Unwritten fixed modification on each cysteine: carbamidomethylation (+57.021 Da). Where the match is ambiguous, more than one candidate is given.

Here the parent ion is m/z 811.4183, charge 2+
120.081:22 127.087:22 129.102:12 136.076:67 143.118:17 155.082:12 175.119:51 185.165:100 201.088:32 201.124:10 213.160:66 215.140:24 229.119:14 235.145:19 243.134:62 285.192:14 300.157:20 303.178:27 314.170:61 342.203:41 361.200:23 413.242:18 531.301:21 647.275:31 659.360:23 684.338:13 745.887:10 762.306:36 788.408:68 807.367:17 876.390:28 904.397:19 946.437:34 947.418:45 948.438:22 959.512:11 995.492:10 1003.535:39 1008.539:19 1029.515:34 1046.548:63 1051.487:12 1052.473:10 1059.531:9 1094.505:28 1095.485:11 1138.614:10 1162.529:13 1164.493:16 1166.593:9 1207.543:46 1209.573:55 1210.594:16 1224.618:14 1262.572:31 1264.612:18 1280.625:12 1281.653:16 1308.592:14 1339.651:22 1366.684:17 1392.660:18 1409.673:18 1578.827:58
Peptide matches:
1. LVEAYSK[Carbamyl]EQGLWR (90%)
Mods: carbamylation on K7 | Theoretical neutral mass: 1620.8260 Da | Mass error: -2.4 ppm | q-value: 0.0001 | Protein's organism: Pseudomonas aeruginosa | Measured neutral mass: 1620.822 Da
Peak annotations:
120.081 22 n/a
127.087 22 n/a
129.102 12 n/a
136.076 67 immonium Y
143.118 17 n/a
155.082 12 n/a
175.119 51 y1
185.165 100 a2
201.088 32 n/a
201.124 10 n/a
213.160 66 b2
215.140 24 n/a
229.119 14 n/a
235.145 19 n/a
243.134 62 n/a
285.192 14 n/a
300.157 20 int(VEA)
303.178 27 n/a
314.170 61 n/a
342.203 41 b3
361.200 23 y2
413.242 18 b4
531.301 21 y4
647.275 31 n/a
659.360 23 y5
684.338 13 n/a
745.887 10 y12-H2O++
762.306 36 n/a
788.408 68 y6
807.367 17 n/a
876.390 28 n/a
904.397 19 n/a
946.437 34 b8-NH3
947.418 45 n/a
948.438 22 n/a
959.512 11 y7
995.492 10 n/a
1003.535 39 n/a
1008.539 19 n/a
1029.515 34 y8-NH3
1046.548 63 y8
1051.487 12 n/a
1052.473 10 n/a
1059.531 9 n/a
1094.505 28 n/a
1095.485 11 n/a
1138.614 10 n/a
1162.529 13 n/a
1164.493 16 n/a
1166.593 9 n/a
1207.543 46 n/a
1209.573 55 n/a
1210.594 16 n/a
1224.618 14 n/a
1262.572 31 n/a
1264.612 18 n/a
1280.625 12 y10
1281.653 16 n/a
1308.592 14 n/a
1339.651 22 n/a
1366.684 17 n/a
1392.660 18 y11-NH3
1409.673 18 y11
1578.827 58 n/a

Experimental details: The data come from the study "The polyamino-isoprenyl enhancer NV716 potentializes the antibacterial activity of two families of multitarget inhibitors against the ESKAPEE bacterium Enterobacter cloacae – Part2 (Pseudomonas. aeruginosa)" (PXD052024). Taxonomy: Pseudomonas aeruginosa BWHPSA046. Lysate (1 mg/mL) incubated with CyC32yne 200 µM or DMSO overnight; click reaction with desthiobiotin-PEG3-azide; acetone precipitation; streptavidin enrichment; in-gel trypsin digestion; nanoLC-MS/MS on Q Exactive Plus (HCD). Experimental condition: strain: PAO1; material: total cell lysate; extract: streptavidin enrichment of desthiobiotin-clicked proteins. The proteins had been digested by trypsin. Run on Q Exactive Plus. Fragment m/z values are singly charged equivalents where a charge could be assigned, and as recorded otherwise.